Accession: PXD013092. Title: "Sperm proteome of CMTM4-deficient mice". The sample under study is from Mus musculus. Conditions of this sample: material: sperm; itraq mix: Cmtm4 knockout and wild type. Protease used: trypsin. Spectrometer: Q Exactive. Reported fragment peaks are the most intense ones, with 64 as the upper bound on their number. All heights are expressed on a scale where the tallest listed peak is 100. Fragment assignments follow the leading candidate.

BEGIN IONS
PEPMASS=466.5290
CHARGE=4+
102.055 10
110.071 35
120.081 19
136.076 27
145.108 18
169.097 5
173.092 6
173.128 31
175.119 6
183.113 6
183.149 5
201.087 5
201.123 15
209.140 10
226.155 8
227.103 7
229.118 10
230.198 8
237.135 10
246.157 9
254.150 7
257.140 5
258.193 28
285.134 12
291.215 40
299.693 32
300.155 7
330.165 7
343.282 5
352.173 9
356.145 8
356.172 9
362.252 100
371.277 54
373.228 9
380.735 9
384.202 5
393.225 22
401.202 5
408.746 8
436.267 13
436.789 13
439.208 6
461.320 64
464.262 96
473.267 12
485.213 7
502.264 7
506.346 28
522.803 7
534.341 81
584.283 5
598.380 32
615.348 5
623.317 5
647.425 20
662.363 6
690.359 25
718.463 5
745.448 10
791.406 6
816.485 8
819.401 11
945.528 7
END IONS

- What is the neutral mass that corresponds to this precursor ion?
  (m/z − 1.00728) × 4 = 1862.087 Da.

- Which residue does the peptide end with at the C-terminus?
  K = lysine.

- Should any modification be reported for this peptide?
  Yes, namely an iTRAQ 4-plex tag on the N-terminus and an iTRAQ 4-plex tag on K14.

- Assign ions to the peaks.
  291.22 (y1); 362.25 (y2); 461.32 (y3); 598.38 (y4); 299.69 (y4(2+)); 745.45 (y5); 373.23 (y5(2+)); 816.49 (y6); 408.75 (y6(2+)); 945.53 (y7); 473.27 (y7(2+)); 522.80 (y8(2+)); 258.19 (b1); 371.28 (b2); 534.34 (b3); 647.43 (b4); 718.46 (b5); 464.26 (y7-18(2+)); 230.20 (a1); 343.28 (a2); 506.35 (a3); 173.09 (int. AT); 173.13 (int. TV-28); 183.11 (int. TV-18); 201.09 (int. EA); 201.12 (int. TV); 209.14 (int. HV-28); 229.12 (int. VE); 237.14 (int. HV); 257.14 (int. FH-28); 285.13 (int. FH); 300.16 (int. VEA); 330.17 (int. TVE); 356.17 (int. AFH); 384.20 (int. FHV); 401.20 (int. ATVE); 485.21 (int. EAFH); 102.06 (imm(E)); 110.07 (imm(H)); 120.08 (imm(F)); 136.08 (imm(Y)); 145.11 (intact tag)

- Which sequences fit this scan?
  (+144.10)-IIYIATVEAFHVAK(+144.10)
Confidence: 99%
Other contenders: nothing close

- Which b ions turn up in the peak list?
  b1, b2, b3, b4 and b5.

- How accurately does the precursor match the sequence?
  -2.2 ppm, based on a calculated m/z of 466.5300.

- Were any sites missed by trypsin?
  Zero missed sites.

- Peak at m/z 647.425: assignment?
  The ion at m/z 647.425 is b4, corresponding to the first 4 residues (IIYI), charge 1+.